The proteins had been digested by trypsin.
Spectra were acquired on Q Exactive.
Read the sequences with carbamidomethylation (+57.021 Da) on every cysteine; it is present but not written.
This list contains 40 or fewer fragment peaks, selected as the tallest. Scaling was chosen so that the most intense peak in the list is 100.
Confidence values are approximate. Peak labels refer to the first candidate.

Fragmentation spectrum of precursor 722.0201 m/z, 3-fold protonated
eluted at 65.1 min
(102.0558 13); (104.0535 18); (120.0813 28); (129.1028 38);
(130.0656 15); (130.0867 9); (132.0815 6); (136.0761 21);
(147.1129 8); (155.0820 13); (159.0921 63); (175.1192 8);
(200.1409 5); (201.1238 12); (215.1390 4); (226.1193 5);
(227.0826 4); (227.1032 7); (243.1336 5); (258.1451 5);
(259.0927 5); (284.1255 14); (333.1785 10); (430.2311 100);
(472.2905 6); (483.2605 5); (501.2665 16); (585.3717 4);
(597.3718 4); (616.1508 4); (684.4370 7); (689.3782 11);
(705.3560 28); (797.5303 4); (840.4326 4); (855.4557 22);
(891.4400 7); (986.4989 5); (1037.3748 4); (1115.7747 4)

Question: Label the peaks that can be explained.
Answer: immonium E 102.0558, immonium M 104.0535, immonium F 120.0813, y1-H2O 129.1028, y2-NH3++ 130.0656, y1-NH3 130.0867, y1 147.1129, int PG 155.0820, immonium W 159.0921, int IE-CO 215.1390, int APG 226.1193, int IE 243.1336, y2-H2O 258.1451, int EE 259.0927, int PGE 284.1255, y3 333.1785, y4 430.2311, y5-H2O 483.2605, y5 501.2665, b5 597.3718, y7 705.3560, b7 855.4557, y8 891.4400, b8 986.4989

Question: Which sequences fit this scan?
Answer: KQINIEEMATDWGFAPGEK - secure